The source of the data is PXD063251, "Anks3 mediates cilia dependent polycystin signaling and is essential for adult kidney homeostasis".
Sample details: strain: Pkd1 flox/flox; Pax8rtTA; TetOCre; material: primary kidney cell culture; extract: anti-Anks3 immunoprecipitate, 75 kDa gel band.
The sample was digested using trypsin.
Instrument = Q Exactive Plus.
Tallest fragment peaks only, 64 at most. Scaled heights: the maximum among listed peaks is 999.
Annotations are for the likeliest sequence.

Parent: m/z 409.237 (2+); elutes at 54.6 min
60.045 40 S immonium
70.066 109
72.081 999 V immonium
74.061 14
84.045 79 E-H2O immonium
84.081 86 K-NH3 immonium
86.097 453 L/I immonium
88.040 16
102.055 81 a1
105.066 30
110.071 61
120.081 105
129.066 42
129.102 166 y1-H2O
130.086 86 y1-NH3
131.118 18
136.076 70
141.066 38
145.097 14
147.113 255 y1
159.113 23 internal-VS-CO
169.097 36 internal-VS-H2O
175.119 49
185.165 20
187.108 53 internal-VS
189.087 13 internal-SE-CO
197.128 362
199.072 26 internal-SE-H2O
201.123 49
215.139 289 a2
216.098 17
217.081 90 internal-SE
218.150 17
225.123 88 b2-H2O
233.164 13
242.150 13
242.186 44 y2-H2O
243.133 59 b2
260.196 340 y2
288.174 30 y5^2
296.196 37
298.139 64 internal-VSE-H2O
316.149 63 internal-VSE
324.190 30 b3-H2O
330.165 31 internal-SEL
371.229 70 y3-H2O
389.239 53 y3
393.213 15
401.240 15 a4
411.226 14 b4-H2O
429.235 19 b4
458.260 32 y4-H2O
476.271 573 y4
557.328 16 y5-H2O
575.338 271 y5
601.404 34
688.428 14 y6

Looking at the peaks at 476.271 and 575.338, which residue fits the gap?
Gap 99.067: valine (V), residue mass 99.068.

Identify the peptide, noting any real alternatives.
ELVSELK
Certainty: very high
Alternative assignments: -

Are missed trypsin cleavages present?
None present.

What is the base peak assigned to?
The ion V immonium accounts for m/z 72.081: the immonium ion of valine.